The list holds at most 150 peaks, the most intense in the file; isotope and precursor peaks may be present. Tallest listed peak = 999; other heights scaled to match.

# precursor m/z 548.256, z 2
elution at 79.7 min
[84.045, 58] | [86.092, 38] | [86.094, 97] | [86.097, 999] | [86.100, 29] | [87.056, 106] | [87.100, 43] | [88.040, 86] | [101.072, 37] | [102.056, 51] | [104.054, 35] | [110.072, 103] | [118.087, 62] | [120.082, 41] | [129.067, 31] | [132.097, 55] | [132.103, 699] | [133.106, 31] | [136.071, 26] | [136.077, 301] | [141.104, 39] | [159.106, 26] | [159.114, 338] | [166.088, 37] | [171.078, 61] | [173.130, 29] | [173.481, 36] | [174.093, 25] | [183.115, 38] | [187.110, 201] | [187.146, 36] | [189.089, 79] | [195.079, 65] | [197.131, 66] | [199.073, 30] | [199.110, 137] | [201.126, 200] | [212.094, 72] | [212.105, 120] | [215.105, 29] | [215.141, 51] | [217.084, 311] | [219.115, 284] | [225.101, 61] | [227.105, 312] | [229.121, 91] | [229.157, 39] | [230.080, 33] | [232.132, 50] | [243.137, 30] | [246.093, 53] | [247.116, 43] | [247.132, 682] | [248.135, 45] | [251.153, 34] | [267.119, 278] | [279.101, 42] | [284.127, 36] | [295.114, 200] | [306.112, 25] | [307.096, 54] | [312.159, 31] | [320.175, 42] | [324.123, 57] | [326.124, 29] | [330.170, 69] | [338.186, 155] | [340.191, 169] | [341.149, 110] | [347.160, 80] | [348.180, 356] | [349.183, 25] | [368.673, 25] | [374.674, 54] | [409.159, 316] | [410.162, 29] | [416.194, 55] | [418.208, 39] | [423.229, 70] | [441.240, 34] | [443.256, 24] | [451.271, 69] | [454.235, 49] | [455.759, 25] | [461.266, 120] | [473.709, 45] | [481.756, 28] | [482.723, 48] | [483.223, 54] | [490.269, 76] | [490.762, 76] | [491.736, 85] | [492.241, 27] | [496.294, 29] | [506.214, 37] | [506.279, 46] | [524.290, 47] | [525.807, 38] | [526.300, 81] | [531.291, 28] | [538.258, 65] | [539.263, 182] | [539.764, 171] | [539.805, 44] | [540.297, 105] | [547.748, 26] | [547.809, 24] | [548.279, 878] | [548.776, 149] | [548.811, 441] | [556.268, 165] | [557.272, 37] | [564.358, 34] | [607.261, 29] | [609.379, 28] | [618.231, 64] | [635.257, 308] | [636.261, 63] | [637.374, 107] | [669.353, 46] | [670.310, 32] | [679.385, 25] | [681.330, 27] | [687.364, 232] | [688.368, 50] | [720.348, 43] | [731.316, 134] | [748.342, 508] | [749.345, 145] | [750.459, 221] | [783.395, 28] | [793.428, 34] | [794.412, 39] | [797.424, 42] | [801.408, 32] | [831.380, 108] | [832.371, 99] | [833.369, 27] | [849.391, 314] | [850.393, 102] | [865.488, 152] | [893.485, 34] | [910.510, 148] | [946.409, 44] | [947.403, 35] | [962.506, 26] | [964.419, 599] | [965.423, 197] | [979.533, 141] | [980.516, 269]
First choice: YMNPELTDL
P(correct): 99%
Theoretical neutral mass: 1094.4954 Da; Matched intensity: 57%; Source protein: Interferon-induced helicase C domain-containing protein 1 (IFIH1, Q9BYX4); Protein positions: 94-102; Organism: Homo sapiens; Measured neutral mass: 1094.497 Da; Order not shown by the fragments: Y1-M2
Identified fragments:
84.045  immonium E-H2O
86.097  immonium L/I
87.056  immonium N
87.100  immonium L/I isotope
88.040  immonium D
102.056  immonium E
104.054  immonium M
132.103  y1
133.106  y1 isotope
136.077  immonium Y
187.146  internal-LT-CO
189.089  internal-TD-CO
197.131  internal-LT-H2O
199.073  internal-TD-H2O
199.110  internal-PE-CO
212.105  internal-NP
215.141  internal-LT
217.084  internal-TD
227.105  internal-PE
229.121  y2-H2O
243.137  internal-EL
246.093  internal-MN
247.132  y2
248.135  y2 isotope
267.119  a2
295.114  b2
330.170  y3-H2O
340.191  internal-PEL
341.149  internal-NPE
348.180  y3
349.183  y3 isotope
409.159  b3
410.162  b3 isotope
441.240  internal-PELT
443.256  y4-H2O
454.235  internal-NPEL
461.266  y4
506.214  b4
556.268  internal-PELTD
557.272  internal-PELTD isotope
607.261  a5
618.231  b5-NH3
635.257  b5
636.261  b5 isotope
669.353  y6-H2O
687.364  y6
688.368  y6 isotope
720.348  a6
731.316  b6-NH3
748.342  b6
749.345  b6 isotope
783.395  y7-H2O
801.408  y7
831.380  b7-H2O
832.371  b7-NH3
833.369  b7-NH3 isotope
849.391  b7
850.393  b7 isotope
946.409  b8-H2O
964.419  b8
965.423  b8 isotope
Probably mixed in: SVISHLIDNV/2 at m/z 548.80, with y1 118.087, b2 187.110, y2 232.132, y3 347.160, b5 524.290, b6 637.374, b7 750.459, y7 797.424, b8 865.488, y8 910.510, b9 979.533

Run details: The sample was obtained from Homo sapiens. Digestion: none; peptides measured without protease treatment. The spectra come from Orbitrap Fusion, and fragmentation was by HCD.